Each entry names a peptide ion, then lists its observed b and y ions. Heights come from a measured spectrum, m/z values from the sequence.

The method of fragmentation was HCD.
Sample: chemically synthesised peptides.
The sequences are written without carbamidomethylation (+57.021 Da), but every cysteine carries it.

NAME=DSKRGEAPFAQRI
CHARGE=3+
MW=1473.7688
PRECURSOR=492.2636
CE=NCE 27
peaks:
	132.102;50 "y1"
	337.167;50 "b6^2"
	366.214;999 "y6^2"
	372.685;200 "b7^2"
	401.732;100 "y7^2"
	416.262;150 "y3"
	421.212;350 "b8^2"
	487.299;649 "y4"
	494.746;200 "b9^2"
	572.815;50 "y10^2"
	594.294;200 "b11^2"
	634.367;549 "y5"
	636.862;100 "y11^2"
	673.326;100 "b6"
	731.420;400 "y6"
	744.363;500 "b7"
END

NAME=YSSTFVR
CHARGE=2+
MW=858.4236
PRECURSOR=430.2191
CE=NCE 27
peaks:
	175.119;80 "y1"
	251.103;210 "b2"
	274.187;60 "y2"
	421.256;130 "y3"
	522.303;170 "y4"
	609.336;999 "y5"
	696.367;959 "y6"
END

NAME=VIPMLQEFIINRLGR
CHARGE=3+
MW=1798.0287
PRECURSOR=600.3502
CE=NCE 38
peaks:
	175.119;140 "y1"
	213.160;130 "b2"
	232.140;30 "y2"
	310.213;20 "b3"
	345.224;80 "y3"
	421.272;10 "y7^2"
	494.806;230 "y8^2"
	559.327;210 "y9^2"
	623.357;420 "y10^2"
	679.899;959 "y11^2"
	728.453;40 "y6"
	745.419;739 "y12^2"
	793.945;999 "y13^2"
	841.537;20 "y7"
	988.605;60 "y8"
	1117.648;50 "y9"
END

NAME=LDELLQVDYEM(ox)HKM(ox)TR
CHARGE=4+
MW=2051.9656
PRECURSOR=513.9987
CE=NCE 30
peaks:
	175.119;30 "y1"
	229.118;370 "b2"
	276.167;20 "y2"
	358.161;769 "b3"
	376.504;30 "y8^3"
	414.846;30 "y9^3"
	418.199;80 "y6^2"
	423.202;80 "y3"
	471.245;609 "b4"
	482.721;110 "y7^2"
	551.297;70 "y4"
	564.252;509 "y8^2"
	584.329;240 "b5"
	621.766;999 "y9^2"
	671.300;689 "y10^2"
	688.356;120 "y5"
	712.388;120 "b6"
	735.329;200 "y11^2"
	791.871;140 "y12^2"
	835.391;30 "y6"
	848.413;40 "y13^2"
END

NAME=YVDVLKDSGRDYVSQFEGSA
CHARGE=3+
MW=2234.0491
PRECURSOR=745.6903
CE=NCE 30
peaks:
	177.087;709 "y2"
	234.108;380 "y3"
	263.139;999 "b2"
	378.166;240 "b3"
	477.234;280 "b4"
	510.219;100 "y5"
	590.318;160 "b5"
	624.815;150 "b11^2"
	706.346;240 "b12^2"
	755.880;240 "b13^2"
	799.396;280 "b14^2"
	833.440;110 "b7"
	863.426;899 "b15^2"
	929.453;90 "y17^2"
	936.960;350 "b16^2"
	986.966;90 "y18^2"
	1001.481;450 "b17^2"
	1029.992;240 "b18^2"
	1248.622;90 "b11"
	1411.685;50 "b12"
	1510.754;50 "b13"
END

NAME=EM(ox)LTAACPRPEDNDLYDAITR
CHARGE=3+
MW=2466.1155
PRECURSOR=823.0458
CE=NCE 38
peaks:
	175.119;370 "y1"
	276.167;90 "y2"
	277.085;390 "b2"
	389.251;50 "y3"
	390.169;50 "b3"
	460.288;999 "y4"
	575.315;110 "y5"
	711.331;50 "y12^2"
	738.378;140 "y6"
	789.381;20 "y13^2"
	837.908;190 "y14^2"
	851.462;350 "y7"
	917.923;120 "y15^2"
	953.442;290 "y16^2"
	966.489;40 "y8"
	988.960;320 "y17^2"
	1039.484;270 "y18^2"
	1080.532;240 "y9"
	1096.026;210 "y19^2"
	1195.559;60 "y10"
	1324.602;40 "y11"
	1421.654;230 "y12"
END

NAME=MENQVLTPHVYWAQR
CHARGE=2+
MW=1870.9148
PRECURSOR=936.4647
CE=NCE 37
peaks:
	175.119;100 "y1"
	261.090;220 "b2"
	303.178;40 "y2"
	374.215;30 "y3"
	375.133;150 "b3"
	480.246;70 "y7^2"
	503.192;170 "b4"
	528.772;40 "y8^2"
	560.294;100 "y4"
	602.260;30 "b5"
	723.357;270 "y5"
	822.426;150 "y6"
	959.485;80 "y7"
	1056.537;999 "y8"
	1157.585;310 "y9"
	1270.669;460 "y10"
	1369.738;150 "y11"
END

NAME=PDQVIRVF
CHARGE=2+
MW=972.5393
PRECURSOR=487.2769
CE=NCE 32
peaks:
	166.086;90 "y1"
	213.087;260 "b2"
	265.155;20 "y2"
	341.146;260 "b3"
	355.203;150 "b6^2"
	421.256;140 "y3"
	440.214;80 "b4"
	534.340;400 "y4"
	633.408;410 "y5"
	709.399;30 "b6"
	761.467;689 "y6"
	808.468;20 "b7"
	876.494;999 "y7"
END

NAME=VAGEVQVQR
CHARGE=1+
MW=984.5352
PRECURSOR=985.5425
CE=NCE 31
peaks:
	175.119;999 "y1"
	228.134;290 "b3"
	303.178;350 "y2"
	357.177;480 "b4"
	456.245;270 "b5"
	584.304;849 "b6"
	629.373;879 "y5"
	683.372;330 "b7"
END

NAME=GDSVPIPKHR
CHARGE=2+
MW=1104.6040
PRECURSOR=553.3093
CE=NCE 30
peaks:
	173.056;20 "b2"
	175.119;80 "y1"
	260.088;210 "b3"
	312.178;20 "y2"
	359.156;40 "b4"
	374.235;280 "y6^2"
	423.769;30 "y7^2"
	467.285;40 "y8^2"
	537.326;340 "y4"
	650.410;60 "y5"
	747.462;999 "y6"
END

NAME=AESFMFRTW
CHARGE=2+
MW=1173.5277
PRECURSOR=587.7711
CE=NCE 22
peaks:
	201.087;529 "b2"
	205.097;100 "y1"
	288.119;210 "b3"
	306.145;120 "y2"
	370.681;20 "y5^2"
	435.187;60 "b4"
	444.215;30 "y6^2"
	462.246;170 "y3"
	487.731;140 "y7^2"
	552.253;40 "y8^2"
	566.228;60 "b5"
	609.314;509 "y4"
	713.296;20 "b6"
	740.355;609 "y5"
	869.397;110 "b7"
	887.423;310 "y6"
	970.445;110 "b8"
	974.455;999 "y7"
END

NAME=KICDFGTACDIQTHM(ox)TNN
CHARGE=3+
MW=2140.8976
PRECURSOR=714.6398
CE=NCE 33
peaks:
	133.061;999 "y1"
	242.186;130 "b2"
	247.104;230 "y2"
	348.151;30 "y3"
	402.217;150 "b3"
	411.694;100 "b7^2"
	447.213;50 "b8^2"
	495.187;60 "y4"
	517.244;340 "b4"
	584.742;50 "b10^2"
	632.246;130 "y5"
	664.312;240 "b5"
	711.293;40 "y12^2"
	721.334;250 "b6"
	733.293;180 "y6"
	755.837;20 "b13^2"
	822.381;410 "b7"
	824.366;110 "b14^2"
	861.352;120 "y7"
	893.419;460 "b8"
	897.884;50 "b15^2"
	948.408;80 "b16^2"
	974.436;100 "y8"
	1005.429;40 "b17^2"
	1053.449;50 "b9"
	1089.463;50 "y9"
	1168.476;440 "b10"
	1281.560;30 "b11"
END

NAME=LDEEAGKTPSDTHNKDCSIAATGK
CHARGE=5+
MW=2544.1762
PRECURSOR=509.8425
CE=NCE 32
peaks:
	147.113;140 "y1"
	204.134;330 "y2"
	229.118;290 "b2"
	305.182;410 "y3"
	358.161;50 "b3"
	376.219;350 "y4"
	404.205;20 "y8^2"
	434.547;100 "y12^3"
	447.256;999 "y5"
	468.230;330 "y13^3"
	499.227;10 "b14^3"
	514.748;20 "b10^2"
	525.766;40 "y10^2"
	535.583;40 "y15^3"
	541.925;10 "b15^3"
	558.241;20 "b5"
	560.340;170 "y6"
	567.934;280 "y16^3"
	572.262;30 "b11^2"
	582.788;190 "y11^2"
	601.616;120 "y17^3"
	615.262;60 "b6"
	644.314;40 "y18^3"
	651.317;180 "y12^2"
	663.322;110 "y19^3"
	687.001;240 "y20^3"
	691.315;40 "b13^2"
	700.316;30 "b19^3"
	701.841;220 "y13^2"
	730.015;160 "y21^3"
	748.337;20 "b14^2"
	759.354;80 "y14^2"
	781.357;20 "b22^3"
	802.870;110 "y15^2"
	807.403;100 "y8"
	811.371;20 "y23^3"
	844.405;20 "b8"
	851.397;549 "y16^2"
	901.921;230 "y17^2"
	922.430;110 "y9"
	1050.525;40 "y10"
	1164.568;50 "y11"
END

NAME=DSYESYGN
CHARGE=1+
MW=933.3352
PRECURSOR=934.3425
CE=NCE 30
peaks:
	133.061;306 "y1"
	190.082;999 "y2"
	203.066;161 "b2"
	353.146;354 "y3"
	366.130;644 "b3"
	440.178;306 "y4"
	495.172;548 "b4"
	582.204;387 "b5"
END